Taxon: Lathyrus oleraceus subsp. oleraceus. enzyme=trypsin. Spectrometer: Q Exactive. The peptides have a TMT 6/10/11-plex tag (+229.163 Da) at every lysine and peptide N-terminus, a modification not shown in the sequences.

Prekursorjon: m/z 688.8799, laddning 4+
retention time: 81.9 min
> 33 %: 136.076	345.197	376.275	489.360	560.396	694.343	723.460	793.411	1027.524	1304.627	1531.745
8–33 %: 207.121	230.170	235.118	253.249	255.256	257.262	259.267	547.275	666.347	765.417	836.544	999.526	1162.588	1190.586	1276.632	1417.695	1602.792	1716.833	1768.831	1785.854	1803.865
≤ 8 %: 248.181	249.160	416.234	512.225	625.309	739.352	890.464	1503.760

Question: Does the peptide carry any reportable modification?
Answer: Yes, list deamidation on N1.

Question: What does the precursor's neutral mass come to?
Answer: It is 2751.490 Da, since (m/z − 1.00728) × 4 gives that value.

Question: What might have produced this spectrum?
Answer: N(+0.98)AMFVPHYNLNANSIIYALK
Est. probability: 99%
Not ruled out: n/a

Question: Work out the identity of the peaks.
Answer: immonium Y = 136.08, intact tag = 230.17, internal PH = 235.12, b1 = 345.20, y1 = 376.28, b2 = 416.23, y2 = 489.36, internal PHYN = 512.23, b3 = 547.28, y3 = 560.40, internal PHYNL = 625.31, a4 = 666.35, b4 = 694.34, y4 = 723.46, internal PHYNLN = 739.35, a5 = 765.42, b5 = 793.41, y5 = 836.54, b6 = 890.46, a7 = 999.53, b7 = 1027.52, a8 = 1162.59, b8 = 1190.59, a9 = 1276.63, b9 = 1304.63, a11 = 1503.76, b11 = 1531.75, b12 = 1602.79, b13 = 1716.83, b14-H2O = 1785.85, b14 = 1803.87

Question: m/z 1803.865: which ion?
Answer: It is b14 at m/z 1803.865: the first 14 residues (NAMFVPHYNLNANS), charge 1+.